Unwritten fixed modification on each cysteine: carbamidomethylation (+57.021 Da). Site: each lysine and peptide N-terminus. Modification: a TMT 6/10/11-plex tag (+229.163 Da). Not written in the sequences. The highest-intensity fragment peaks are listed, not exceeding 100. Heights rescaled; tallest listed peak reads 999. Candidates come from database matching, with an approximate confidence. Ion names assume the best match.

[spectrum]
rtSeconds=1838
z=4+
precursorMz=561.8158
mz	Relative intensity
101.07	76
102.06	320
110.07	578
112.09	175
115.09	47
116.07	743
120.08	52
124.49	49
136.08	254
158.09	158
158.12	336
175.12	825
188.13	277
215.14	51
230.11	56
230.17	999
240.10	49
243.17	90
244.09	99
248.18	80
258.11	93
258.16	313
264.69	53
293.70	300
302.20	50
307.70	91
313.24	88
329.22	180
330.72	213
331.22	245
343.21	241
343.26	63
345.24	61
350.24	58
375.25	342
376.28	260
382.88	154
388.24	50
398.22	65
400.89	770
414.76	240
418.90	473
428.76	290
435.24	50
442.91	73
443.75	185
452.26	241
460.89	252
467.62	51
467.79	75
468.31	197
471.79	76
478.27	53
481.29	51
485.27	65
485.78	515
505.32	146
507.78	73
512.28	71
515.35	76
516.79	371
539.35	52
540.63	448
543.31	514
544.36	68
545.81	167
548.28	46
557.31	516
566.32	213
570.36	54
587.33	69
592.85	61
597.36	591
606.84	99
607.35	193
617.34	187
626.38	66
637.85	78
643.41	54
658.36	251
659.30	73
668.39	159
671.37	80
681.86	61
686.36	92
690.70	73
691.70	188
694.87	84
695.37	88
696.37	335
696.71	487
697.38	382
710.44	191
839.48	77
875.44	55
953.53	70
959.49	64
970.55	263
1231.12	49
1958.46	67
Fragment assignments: 175.12 = y1 +R, 330.72 = y3^2 +QK, 452.26 = y5^2 +NE, 516.79 = y6^2 +E, 566.32 = y7^2 +V, 637.85 = y8^2 +E(me), 694.87 = y9^2 +N, 243.17 = b2^2 +VR, 307.70 = b3^2 +E, 428.76 = b5^2 +LE, 970.55 = b6 +N, 485.78 = b6^2, 557.31 = b7^2 +E(me), 606.84 = b8^2 +V, 671.37 = b9^2 +E, 158.09 = y1-NH3, 515.35 = y2-NH3, 643.41 = y3-NH3, 443.75 = y5-NH3^2, 507.78 = y6-H2O^2, 686.36 = y9-NH3^2, 468.31 = b2-NH3, 597.36 = b3-NH3, 710.44 = b4-NH3, 839.48 = b5-NH3, 953.53 = b6-NH3, 101.07 = imm Q, 102.06 = imm E, 112.09 = imm R-NH3, 230.17 = cleaved tag
Possible peptides:
1. VRELENE(me)VENEQKR	0.90
Calculated mass: 2243.2276 Da; Precursor error: +2.9 ppm; Explained intensity: 38%; Bond coverage: 9 of 13; Precursor neutral mass: 2243.234 Da; Order taken from the database: V1-R2, L4-E5, N10-E11, Q12-K13

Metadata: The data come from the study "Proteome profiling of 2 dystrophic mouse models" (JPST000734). The sample analysed here came from Mus musculus. Recorded for this sample: strain: C57BL/6 background; material: tibialis anterior muscle; health: mixed: healthy and Duchenne muscular dystrophy models; time: 80 weeks of age; multiplexed genotypes: wild type, mdx, mdx52 (3 mice each); fraction: IEF fraction 72. Peptides were produced with trypsin as the protease. Precursors were fragmented using HCD; instrument: Q Exactive.